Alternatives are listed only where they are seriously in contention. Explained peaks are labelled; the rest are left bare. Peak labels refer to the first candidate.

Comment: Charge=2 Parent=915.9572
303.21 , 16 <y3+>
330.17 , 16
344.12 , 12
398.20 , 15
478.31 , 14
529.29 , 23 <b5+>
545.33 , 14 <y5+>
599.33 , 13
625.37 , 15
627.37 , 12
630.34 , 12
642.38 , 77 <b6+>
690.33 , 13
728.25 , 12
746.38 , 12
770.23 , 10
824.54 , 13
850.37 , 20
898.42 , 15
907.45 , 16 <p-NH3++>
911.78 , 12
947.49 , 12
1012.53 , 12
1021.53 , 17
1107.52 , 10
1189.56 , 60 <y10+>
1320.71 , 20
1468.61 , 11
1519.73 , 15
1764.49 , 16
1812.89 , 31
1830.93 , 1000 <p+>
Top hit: ALKESIPDWMDELGVK (confidence 90%)
PTMs: none | Elemental formula: C82H131N19O26S | Error: -12.8 ppm | Matched intensity: 77% | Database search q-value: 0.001 | From protein: 16S rRNA (Cytosine967-C5)-methyltransferase (SAMN05444388_102336, A0A1M5J1I5) | Position in protein: 117-132 | Residues whose order the peaks leave open: A1-S5, P7-D11, E12-L13, G14-K16

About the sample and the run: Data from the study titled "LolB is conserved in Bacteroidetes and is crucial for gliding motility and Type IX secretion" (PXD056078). Species: Flavobacterium johnsoniae. Proteins were cut into peptides with trypsin. Spectra from timsTOF Pro.